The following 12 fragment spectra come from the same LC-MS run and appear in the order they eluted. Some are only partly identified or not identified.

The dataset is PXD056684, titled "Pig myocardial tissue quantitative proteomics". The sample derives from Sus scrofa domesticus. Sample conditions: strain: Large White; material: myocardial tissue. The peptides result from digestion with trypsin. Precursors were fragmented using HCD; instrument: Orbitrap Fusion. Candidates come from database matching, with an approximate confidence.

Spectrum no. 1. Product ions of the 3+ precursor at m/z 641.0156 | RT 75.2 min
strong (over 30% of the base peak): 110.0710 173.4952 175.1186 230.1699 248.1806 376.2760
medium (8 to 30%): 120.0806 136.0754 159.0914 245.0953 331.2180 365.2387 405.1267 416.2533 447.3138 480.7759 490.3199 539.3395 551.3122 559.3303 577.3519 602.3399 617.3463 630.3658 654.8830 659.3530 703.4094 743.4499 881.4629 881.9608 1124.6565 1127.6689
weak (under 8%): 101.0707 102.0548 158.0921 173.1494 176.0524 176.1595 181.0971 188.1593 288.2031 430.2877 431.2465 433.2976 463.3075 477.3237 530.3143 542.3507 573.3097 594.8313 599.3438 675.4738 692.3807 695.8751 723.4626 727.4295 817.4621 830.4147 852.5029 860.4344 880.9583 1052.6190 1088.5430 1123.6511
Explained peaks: y1 +R at 175.12; y2 +L at 288.20; y4 +WQ at 602.34; y6 +EE at 860.43; y8 +EV at 1088.54; b3(2+) +[TMT6plex]-K[TMT6plex]ED at 416.25; b4(2+) +E at 480.78; b5(2+) +V at 530.31; b6(2+) +E at 594.83; b7(2+) +E at 659.35; y1-NH3 at 158.09; imm Q at 101.07; imm E at 102.05; imm W at 159.09; cleaved tag at 230.17
Proposed peptide: [TMT6plex]-K[TMT6plex]EDEVEEWQLR as its M+2 isotope (confidence 0.99)
Modifications: a TMT 6/10/11-plex tag on the N-terminus and a TMT 6/10/11-plex tag on K1 | Stretches of unproven order: K1-D3, W8-Q9

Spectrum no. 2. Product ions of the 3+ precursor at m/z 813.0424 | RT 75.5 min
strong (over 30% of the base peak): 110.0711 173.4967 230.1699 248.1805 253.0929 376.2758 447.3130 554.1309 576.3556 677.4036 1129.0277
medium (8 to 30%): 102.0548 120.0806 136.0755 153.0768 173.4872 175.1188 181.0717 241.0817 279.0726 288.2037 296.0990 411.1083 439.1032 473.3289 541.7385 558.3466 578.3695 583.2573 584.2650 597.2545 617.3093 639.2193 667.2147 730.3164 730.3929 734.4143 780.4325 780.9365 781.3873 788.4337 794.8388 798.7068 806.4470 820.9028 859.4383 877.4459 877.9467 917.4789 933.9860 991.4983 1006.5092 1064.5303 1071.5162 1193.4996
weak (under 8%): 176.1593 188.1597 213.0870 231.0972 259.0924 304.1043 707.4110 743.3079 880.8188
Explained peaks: y1 +K[TMT6plex] at 376.28; b2 +HD at 253.09; b9(2+) at 584.27; b11(2+) +YE at 730.32; b12(2+) +E at 794.84; imm E at 102.05; imm H at 110.07; imm Y at 136.08; cleaved tag at 230.17
Proposed peptide: HDC[Carbamidomethyl]DLLREQYEEEQESK[TMT6plex] (confidence 0.60)

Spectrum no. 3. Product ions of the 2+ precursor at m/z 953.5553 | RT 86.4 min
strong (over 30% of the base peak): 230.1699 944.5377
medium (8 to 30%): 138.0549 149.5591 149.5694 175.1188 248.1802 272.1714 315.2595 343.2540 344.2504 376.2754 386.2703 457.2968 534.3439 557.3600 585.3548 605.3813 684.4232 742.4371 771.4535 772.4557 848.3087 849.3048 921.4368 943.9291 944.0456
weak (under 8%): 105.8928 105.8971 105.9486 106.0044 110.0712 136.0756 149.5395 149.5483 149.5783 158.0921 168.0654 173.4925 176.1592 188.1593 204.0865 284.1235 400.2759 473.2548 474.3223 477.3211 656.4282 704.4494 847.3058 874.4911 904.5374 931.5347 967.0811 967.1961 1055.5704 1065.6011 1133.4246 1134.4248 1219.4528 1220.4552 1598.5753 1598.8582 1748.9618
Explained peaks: y1 +K[TMT6plex] at 376.28; y2 +T at 477.32; y3 +G at 534.34; y4 +A at 605.38; y5 +V at 704.45; b1 +[TMT6plex]-R at 386.27; b5 at 742.44; precursor-H2O(2+) at 944.05; precursor-NH3(2+) at 944.54; cleaved tag at 230.17
Proposed peptide: [TMT6plex]-RLGGEVSC[Carbamidomethyl]LVAGTK[TMT6plex] as its M+1 isotope (confidence 0.99)
Modifications: a TMT 6/10/11-plex tag on the N-terminus, carbamidomethylation on C8 and a TMT 6/10/11-plex tag on K14 | Stretches of unproven order: L2-E5, V6-L9

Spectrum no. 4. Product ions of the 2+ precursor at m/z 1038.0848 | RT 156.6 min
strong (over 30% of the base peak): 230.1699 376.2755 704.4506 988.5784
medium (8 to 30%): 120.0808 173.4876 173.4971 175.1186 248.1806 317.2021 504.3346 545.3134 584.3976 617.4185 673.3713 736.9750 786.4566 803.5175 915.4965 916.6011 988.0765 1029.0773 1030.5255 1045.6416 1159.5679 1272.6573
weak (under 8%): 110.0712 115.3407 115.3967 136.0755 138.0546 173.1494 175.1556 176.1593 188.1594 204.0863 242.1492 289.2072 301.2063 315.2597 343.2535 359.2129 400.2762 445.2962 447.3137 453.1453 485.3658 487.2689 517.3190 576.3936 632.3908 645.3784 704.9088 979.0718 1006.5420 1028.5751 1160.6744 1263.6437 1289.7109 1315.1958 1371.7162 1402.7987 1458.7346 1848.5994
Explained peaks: y1 +K[TMT6plex] at 376.28; y2 +Q at 504.33; y3 +L at 617.42; y4 +S at 704.45; y5 +V at 803.52; y6 +L at 916.60; y7 +E at 1045.64; y8 +D at 1160.67; y9 +E at 1289.71; y10 +L at 1402.80; b1 +[TMT6plex]-S at 317.20; b2 +K[Succinyl] at 545.31; b3 +Q at 673.37; b4 +L at 786.46; b5 +E at 915.50; b6 +D at 1030.53; b7 +E at 1159.57; b8 +L at 1272.66; b9 +V at 1371.72; a1 at 289.21; a2 at 517.32; a3 at 645.38; precursor-H2O(2+) at 1029.08; int QL at 242.15; cleaved tag at 230.17
Proposed peptide: [TMT6plex]-SK[Succinyl]QLEDELVSLQK[TMT6plex] (confidence 0.90)
Modifications: a TMT 6/10/11-plex tag on the N-terminus, succinylation on K2 and a TMT 6/10/11-plex tag on K13 | Mass error: -0.6 ppm | Stretches of unproven order: none

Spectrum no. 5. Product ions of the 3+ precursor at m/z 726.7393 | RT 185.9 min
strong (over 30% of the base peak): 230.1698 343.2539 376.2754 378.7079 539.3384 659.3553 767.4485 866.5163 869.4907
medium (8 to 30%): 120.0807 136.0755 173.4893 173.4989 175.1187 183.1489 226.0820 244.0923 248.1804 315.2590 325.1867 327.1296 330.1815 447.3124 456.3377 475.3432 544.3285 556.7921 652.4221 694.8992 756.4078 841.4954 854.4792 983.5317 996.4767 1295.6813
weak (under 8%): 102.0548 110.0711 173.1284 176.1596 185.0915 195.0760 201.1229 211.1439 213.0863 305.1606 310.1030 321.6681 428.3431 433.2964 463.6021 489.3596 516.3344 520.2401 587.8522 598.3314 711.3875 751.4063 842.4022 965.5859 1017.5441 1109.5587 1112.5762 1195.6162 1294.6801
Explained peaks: y1 +K[TMT6plex] at 376.28; y2 +Y at 539.34; y3 +L at 652.42; y4 +D at 767.45; y5 +V at 866.52; y6 +V at 965.59; b2 +[TMT6plex]-NK[Lactyl] at 544.33; b3 +D at 659.36; b3(2+) at 330.18; b4 +P at 756.41; b4(2+) at 378.71; b5 +L at 869.49; b6 +N at 983.53; b7 +E at 1112.58; b7(2+) at 556.79; b3-NH3(2+) at 321.67; b8-H2O at 1195.62; b9-H2O at 1294.68; a2 at 516.33; a5 at 841.50; int TV-CO at 173.13; int PL-CO at 183.15; int DP-CO at 185.09; int TV at 201.12; int PL at 211.14; int DP at 213.09; int NE-H2O at 226.08; int NE at 244.09; int PLN at 325.19; imm E at 102.05; imm Y at 136.08; cleaved tag at 230.17; b9-H2O iso1 at 1295.68
Proposed peptide: [TMT6plex]-NK[Lactyl]DPLNETVVDLYK[TMT6plex] (confidence 0.75)

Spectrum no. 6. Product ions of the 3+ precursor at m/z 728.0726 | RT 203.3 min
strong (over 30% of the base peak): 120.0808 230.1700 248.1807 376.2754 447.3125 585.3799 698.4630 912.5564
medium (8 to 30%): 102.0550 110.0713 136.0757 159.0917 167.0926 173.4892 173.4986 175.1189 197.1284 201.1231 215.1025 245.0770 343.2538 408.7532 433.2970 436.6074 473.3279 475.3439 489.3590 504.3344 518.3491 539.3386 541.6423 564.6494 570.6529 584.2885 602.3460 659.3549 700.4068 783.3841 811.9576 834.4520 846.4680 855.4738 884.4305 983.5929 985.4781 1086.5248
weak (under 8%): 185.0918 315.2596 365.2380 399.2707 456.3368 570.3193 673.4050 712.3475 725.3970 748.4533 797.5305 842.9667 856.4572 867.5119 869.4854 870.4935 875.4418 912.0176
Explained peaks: y1 +R at 175.12; y4 +SH[Carbamidomethyl]Q at 584.29; y5 +Q at 712.35; y6 +A at 783.38; y7 +T at 884.43; y8 +T at 985.48; y9 +T at 1086.52; b1 +[TMT6plex]-I at 343.25; b2 +I at 456.34; b3 +E at 585.38; b4 +I at 698.46; b5 +V at 797.53; b6 +D at 912.56; b7 +A at 983.59; a1 at 315.26; imm E at 102.06; imm H at 110.07; cleaved tag at 230.17
Proposed peptide: [TMT6plex]-IIEIVDAITTTAQSH[Carbamidomethyl]QR (confidence 0.70)

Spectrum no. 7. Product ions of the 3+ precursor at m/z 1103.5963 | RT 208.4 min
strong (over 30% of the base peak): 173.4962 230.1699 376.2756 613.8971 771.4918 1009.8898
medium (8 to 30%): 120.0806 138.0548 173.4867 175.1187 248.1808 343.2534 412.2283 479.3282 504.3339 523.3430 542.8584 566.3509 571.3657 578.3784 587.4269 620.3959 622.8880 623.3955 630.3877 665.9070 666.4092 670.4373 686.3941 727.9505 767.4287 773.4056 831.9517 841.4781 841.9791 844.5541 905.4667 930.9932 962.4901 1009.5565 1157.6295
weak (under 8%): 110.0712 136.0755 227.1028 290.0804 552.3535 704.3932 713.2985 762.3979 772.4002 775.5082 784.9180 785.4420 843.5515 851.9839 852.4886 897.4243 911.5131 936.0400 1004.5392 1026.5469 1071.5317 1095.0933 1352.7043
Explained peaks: y1 +K[TMT6plex] at 376.28; y2 +Q at 504.33; y5 +PGI at 771.49; y9 at 1157.63; b1 +[TMT6plex]-K[TMT6plex] at 587.43; b6(2+) at 566.35; b7(2+) +I at 622.89; b9(2+) +C[Carbamidomethyl]E at 767.43; b10(2+) +E at 831.95; b11(2+) +M[Oxidation] at 905.47; b12(2+) +N at 962.49; cleaved tag at 230.17; b7(2+) iso1 at 623.40
Proposed peptide: [TMT6plex]-K[TMT6plex]ALC[Carbamidomethyl]SLIC[Carbamidomethyl]EEM[Oxidation]NILGAEEPGIQK[TMT6plex] as its M+2 isotope (confidence 0.99)
Modifications: a TMT 6/10/11-plex tag on the N-terminus, a TMT 6/10/11-plex tag on K1, carbamidomethylation on C4, carbamidomethylation on C8, oxidation on M11 and a TMT 6/10/11-plex tag on K23 | Stretches of unproven order: A2-L6, C8-E9, G15-E18, P19-I21

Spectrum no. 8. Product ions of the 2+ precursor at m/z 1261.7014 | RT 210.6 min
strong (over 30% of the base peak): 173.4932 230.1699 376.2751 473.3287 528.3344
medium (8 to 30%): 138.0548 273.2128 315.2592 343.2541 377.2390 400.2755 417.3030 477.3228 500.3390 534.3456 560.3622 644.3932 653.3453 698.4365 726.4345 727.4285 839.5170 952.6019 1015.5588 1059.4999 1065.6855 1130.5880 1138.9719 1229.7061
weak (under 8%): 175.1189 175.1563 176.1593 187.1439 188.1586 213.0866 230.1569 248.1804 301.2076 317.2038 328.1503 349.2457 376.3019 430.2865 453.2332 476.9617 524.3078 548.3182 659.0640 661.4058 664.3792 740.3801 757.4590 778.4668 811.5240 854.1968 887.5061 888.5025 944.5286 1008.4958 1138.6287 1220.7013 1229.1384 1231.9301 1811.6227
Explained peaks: y1 +K[TMT6plex] at 376.28; y2 +T at 477.32; b1 +[TMT6plex]-I at 343.25; b2 +G at 400.28; b3 +Q at 528.33; b5 +PT at 726.43; b6 +L at 839.52; b7 +L at 952.60; b8 +L at 1065.69; y3-CH4SO at 560.36; y4-CH4SO at 661.41; y6-CH4SO at 887.51; y7-CH4SO at 944.53; y8-CH4SO at 1015.56; y9-CH4SO at 1130.59; a1 at 315.26; a3 at 500.34; a5 at 698.44; a6 at 811.52; int PET at 328.15; cleaved tag at 230.17; y6-CH4SO iso1 at 888.50
Proposed peptide: [TMT6plex]-IGQPTLLLYVDAGPETM[Oxidation]TK[TMT6plex] as its M+1 isotope (confidence 0.85); else [TMT6plex]-IGQPTLLLYVDAGP[Oxidation]ETMTK[TMT6plex] as its M+1 isotope (confidence 0.15)
Positional isomers that this scan does not fully resolve.
Modifications: a TMT 6/10/11-plex tag on the N-terminus, oxidation on M17 and a TMT 6/10/11-plex tag on K19 | Stretches of unproven order: P4-T5, Y9-M17

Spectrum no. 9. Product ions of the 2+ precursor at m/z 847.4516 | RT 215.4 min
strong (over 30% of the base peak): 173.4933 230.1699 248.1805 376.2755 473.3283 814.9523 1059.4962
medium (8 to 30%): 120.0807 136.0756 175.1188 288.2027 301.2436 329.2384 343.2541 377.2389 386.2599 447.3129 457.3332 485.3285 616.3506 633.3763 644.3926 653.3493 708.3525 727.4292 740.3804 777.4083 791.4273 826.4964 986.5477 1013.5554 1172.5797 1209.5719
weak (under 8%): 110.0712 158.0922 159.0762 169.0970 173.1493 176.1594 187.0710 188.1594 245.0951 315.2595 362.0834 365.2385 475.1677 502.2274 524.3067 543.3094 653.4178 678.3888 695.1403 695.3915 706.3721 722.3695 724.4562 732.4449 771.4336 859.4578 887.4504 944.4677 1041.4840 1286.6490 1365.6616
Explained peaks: y1 +R at 175.12; y6 at 708.35; y9 +AFD at 1041.48; y11 +PA at 1209.57; y13 +GV at 1365.66; b1 +[TMT6plex]-V at 329.24; b2 +G at 386.26; b3 +V at 485.33; b5 +PA at 653.42; b6 +A at 724.46; b8 +FD at 986.55; y1-NH3 at 158.09; a1 at 301.24; a3 at 457.33; int PAAFD at 502.23; imm F at 120.08; cleaved tag at 230.17
Proposed peptide: [TMT6plex]-VGVPAAFDMMLTGR (confidence 0.99)
Modifications: a TMT 6/10/11-plex tag on the N-terminus | Mass error: -0.5 ppm | Stretches of unproven order: P4-A5, F7-D8, M9-G13

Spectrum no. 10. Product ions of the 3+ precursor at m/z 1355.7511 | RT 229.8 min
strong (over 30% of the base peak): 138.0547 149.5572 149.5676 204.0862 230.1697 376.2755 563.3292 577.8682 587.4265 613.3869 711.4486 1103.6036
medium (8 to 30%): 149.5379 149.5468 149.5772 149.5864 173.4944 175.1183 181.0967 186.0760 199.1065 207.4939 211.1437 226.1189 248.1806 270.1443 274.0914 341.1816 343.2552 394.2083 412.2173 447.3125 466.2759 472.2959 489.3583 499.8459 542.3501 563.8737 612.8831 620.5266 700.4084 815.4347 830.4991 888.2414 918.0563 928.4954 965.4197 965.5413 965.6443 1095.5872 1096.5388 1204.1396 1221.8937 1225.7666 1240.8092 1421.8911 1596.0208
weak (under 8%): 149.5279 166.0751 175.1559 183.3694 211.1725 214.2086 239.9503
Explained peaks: y1 +R at 175.12; y4 +PPP at 466.28; y5 +P at 563.33; b1 +[TMT6plex]-K[TMT6plex] at 587.43; b7(2+) at 542.35; b8(2+) +A at 577.87; b9 +A at 1225.77; b9(2+) at 613.39; b11 +PV at 1421.89; b11(2+) at 711.45; int PAG at 226.12; int PTA at 270.14; int PTAA at 341.18; int PAGAP at 394.21; int PTAAA at 412.22; cleaved tag at 230.17
Proposed peptide: [TMT6plex]-K[TMT6plex]PAAGLSAAPVPTAAAAPSPAGAPLLDFGNDFVPPPPR as its M+1 isotope (confidence 0.55); else [TMT6plex]-K[TMT6plex]PAAGLSAAPVPTAAAAPSPAGAPLLDFGN[Deamidated]DFVPPPPR (confidence 0.05)
A deamidated peptide is hard to tell from a heavier isotope of the unmodified one.

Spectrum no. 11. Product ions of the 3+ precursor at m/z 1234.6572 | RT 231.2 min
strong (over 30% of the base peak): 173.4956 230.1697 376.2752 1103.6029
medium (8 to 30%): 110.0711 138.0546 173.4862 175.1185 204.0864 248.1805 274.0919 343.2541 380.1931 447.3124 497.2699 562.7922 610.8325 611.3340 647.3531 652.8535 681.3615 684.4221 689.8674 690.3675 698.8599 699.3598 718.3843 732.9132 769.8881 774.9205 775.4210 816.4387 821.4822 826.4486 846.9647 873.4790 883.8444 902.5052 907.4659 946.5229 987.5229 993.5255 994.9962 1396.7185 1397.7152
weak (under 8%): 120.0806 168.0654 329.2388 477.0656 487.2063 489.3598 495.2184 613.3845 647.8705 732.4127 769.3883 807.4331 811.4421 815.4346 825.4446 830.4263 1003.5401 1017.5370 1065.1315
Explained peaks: y1 +R at 175.12; y7 at 647.35; y8 +A at 718.38; y10 +AI at 902.51; y11 +D at 1017.54; y15 at 1396.72; y15(2+) at 698.86; b1 +[TMT6plex]-V at 329.24; b4 +GNL at 613.38; b5 +A at 684.42; b6 +H at 821.48; b8 +GD at 993.53; b8(2+) at 497.27; b10(2+) +VQ at 610.83; b12(2+) +TG at 689.87; b14(2+) +LG at 774.92; b15(2+) +T at 825.44; b15-H2O(2+) at 816.44; b16-NH3(2+) at 873.48; int PGPQ at 380.19; int PGPQD at 495.22; imm H at 110.07; cleaved tag at 230.17; b10(2+) iso1 at 611.33; b12(2+) iso1 at 690.37; y15(2+) iso1 at 699.36; b14(2+) iso1 at 775.42; y15 iso1 at 1397.72
Proposed peptide: [TMT6plex]-VGNLAHGDVQTGLGTIQNWLPGPQDAIAGGLASSR as its M+2 isotope (confidence 0.80); else [TMT6plex]-VGNLAHGDVQTGLGTIQN[Deamidated]WLPGPQDAIAGGLASSR as its M+1 isotope (confidence 0.05)
A deamidated peptide is hard to tell from a heavier isotope of the unmodified one.

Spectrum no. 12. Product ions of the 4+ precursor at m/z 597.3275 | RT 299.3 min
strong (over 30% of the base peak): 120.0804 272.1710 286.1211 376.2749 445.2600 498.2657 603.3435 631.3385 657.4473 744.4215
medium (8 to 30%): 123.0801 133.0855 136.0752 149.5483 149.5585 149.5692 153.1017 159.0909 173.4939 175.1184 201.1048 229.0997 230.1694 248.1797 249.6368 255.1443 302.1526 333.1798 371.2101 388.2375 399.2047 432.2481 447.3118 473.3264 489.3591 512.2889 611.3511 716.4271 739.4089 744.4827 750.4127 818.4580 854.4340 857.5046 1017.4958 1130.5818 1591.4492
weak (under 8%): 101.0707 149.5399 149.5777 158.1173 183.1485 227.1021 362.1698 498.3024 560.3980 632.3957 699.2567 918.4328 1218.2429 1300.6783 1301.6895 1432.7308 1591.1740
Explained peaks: y1 +R at 175.12; y2 +P at 272.17; y4 +PE at 498.27; y4(2+) at 249.64; y5 +L at 611.35; y6 +Q at 739.41; y7 +D at 854.43; y8 +Y at 1017.50; y9 +L at 1130.58; y11 +GL at 1300.68; b2 +[TMT6plex]-SA at 388.24; b3 +G at 445.26; b4 +W at 631.34; b5 +I at 744.42; b6 +I at 857.50; y2-NH3 at 255.14; a4 at 603.34; a5 at 716.43; int PM-CO at 201.10; int PE at 227.10; int PM at 229.10; int PMG at 286.12; int MGL at 302.15; int IPMG at 399.20; int PMGLL at 512.29; imm Q at 101.07; imm Y at 136.08; imm W at 159.09; cleaved tag at 230.17; y11 iso1 at 1301.69
Proposed peptide: [TMT6plex]-SAGWIIPMGLLYDQLPEPR as its M+1 isotope (confidence 0.99)
Modifications: a TMT 6/10/11-plex tag on the N-terminus | Stretches of unproven order: S1-A2, P7-M8, G9-L10, P16-E17